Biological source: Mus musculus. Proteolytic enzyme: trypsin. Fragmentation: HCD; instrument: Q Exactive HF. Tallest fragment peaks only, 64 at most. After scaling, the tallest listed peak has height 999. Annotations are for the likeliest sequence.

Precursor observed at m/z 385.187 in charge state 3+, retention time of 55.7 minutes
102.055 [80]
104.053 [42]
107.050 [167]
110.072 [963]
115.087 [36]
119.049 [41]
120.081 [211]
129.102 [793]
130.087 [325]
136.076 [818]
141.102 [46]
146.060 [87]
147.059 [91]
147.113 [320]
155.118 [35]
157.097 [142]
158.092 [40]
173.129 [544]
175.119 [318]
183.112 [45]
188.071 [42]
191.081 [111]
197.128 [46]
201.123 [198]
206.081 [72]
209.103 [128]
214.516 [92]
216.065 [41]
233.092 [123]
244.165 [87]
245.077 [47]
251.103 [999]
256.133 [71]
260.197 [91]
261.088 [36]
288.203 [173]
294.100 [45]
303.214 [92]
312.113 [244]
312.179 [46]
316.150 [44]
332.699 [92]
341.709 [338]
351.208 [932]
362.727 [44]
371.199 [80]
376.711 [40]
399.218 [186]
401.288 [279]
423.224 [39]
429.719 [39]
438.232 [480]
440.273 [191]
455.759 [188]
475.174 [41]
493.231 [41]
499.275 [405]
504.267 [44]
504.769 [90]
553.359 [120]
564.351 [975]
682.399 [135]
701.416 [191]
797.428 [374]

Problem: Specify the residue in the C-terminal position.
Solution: R, arginine.

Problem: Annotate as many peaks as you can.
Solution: y1 +R at 175.119 | y2 +I at 288.203 | y3 +L at 401.288 | y4 +Y at 564.351 | y5 +H at 701.416 | y5²⁺ at 351.208 | y7²⁺ +CA at 438.232 | y1-NH3 at 158.092 | y7-NH3²⁺ at 429.719 | b2-H2O at 261.088 | a2 at 251.103 | int(AH) at 209.103 | int(CAH) at 312.113 | int(YCAH) at 475.174 | imm H at 110.072 | imm Y at 136.076

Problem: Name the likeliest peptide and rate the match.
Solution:
#1 DYCAHYLIR (0.99)

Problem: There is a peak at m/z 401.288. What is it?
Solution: mz=401.288; ion=y3; description=the last 3 residues (LIR), charge 1+

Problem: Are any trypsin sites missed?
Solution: No, none.

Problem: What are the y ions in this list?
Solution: y1, y2, y3, y4, y5 and y7.